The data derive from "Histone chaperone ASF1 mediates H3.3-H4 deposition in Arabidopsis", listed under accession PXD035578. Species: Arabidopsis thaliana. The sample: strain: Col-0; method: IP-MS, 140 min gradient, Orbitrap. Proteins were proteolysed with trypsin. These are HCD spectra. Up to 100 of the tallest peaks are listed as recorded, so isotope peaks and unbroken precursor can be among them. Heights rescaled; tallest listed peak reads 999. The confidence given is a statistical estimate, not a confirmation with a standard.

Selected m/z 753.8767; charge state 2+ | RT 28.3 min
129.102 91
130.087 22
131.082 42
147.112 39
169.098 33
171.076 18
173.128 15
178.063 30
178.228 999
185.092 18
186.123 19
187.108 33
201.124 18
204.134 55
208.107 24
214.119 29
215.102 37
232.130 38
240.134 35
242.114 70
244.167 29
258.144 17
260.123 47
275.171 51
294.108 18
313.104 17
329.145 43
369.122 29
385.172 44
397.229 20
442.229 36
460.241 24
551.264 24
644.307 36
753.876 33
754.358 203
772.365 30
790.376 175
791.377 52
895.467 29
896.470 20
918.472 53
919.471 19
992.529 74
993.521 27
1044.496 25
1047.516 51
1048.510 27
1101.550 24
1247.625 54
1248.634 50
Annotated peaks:
| m/z | ion |
|---|---|
| 790.38 | y8 |
| 129.10 | y1-H2O |
| 242.11 | b2-H2O |
| 204.13 | y2 |
| 1247.63 | y12 |
| 918.47 | y9 |
| 791.38 | y8+i |
| 275.17 | y3 |
| 1047.52 | y10 |
| 1248.63 | y12+i |
| 260.12 | b2 |
| 385.17 | int PSEA |
| 329.15 | b3-H2O |
| 131.08 | a1 |
| 147.11 | y1 |
| 232.13 | a2 |
| 442.23 | b4-H2O |
| 187.11 | y2-NH3 |
| 753.88 | p^2 |
| 772.37 | y8-H2O |
| 1048.51 | y10+i |
| 1101.55 | b10 |
| 460.24 | b4 |
| 130.09 | y1-NH3 |
| 919.47 | y9+i |
| 186.12 | y2-H2O |
| 258.14 | y3-NH3 |
Best match: [Carbamidomethyl]-TTSLEKPSEAMAGK
Match probability: 75%
Neutral mass: 1505.739 Da